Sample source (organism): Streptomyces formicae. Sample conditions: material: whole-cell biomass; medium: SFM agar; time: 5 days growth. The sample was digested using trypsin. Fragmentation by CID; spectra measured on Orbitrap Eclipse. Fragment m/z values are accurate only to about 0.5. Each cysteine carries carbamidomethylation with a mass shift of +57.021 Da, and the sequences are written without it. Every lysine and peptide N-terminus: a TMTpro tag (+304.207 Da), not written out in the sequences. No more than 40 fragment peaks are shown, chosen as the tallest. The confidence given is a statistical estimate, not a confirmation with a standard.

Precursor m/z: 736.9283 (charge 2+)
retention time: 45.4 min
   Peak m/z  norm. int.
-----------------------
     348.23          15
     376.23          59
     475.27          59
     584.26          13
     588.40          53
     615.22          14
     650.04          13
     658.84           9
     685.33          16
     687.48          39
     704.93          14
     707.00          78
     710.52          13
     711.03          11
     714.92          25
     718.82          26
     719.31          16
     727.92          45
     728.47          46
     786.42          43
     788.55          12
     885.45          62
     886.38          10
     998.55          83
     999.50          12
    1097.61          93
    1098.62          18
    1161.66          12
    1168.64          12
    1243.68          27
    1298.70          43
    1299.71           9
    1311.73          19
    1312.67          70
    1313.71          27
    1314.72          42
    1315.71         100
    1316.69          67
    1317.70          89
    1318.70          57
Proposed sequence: AVIVTTGSQHR (confidence 0.99)
PTMs: only the fixed ones; Formula: C57[13C]7H110N18[15N]2O19; Calculated mass: 1471.8432 Da; Precursor mass error: -0.8 ppm; Explained intensity: 48%; Bond coverage: 8 of 10; From protein: Thioredoxin reductase (KY5_4053, A0A291QBI7); Protein positions: 108-118
Marked peaks: {"584.26": "y5", "685.33": "y6 +T", "786.42": "y7 +T", "885.45": "y8 +V", "998.55": "y9 +I", "1097.61": "y10 +V", "376.23": "b1 +A", "475.27": "b2 +V", "588.40": "b3 +I", "687.48": "b4 +V", "788.55": "b5 +T", "1161.66": "b9", "1298.70": "b10 +H", "650.04": "b10(2+)", "348.23": "a1", "727.92": "p-H2O(2+)", "886.38": "y8 M+1", "999.50": "y9 M+1", "1098.62": "y10 M+1", "1299.71": "b10 M+1"}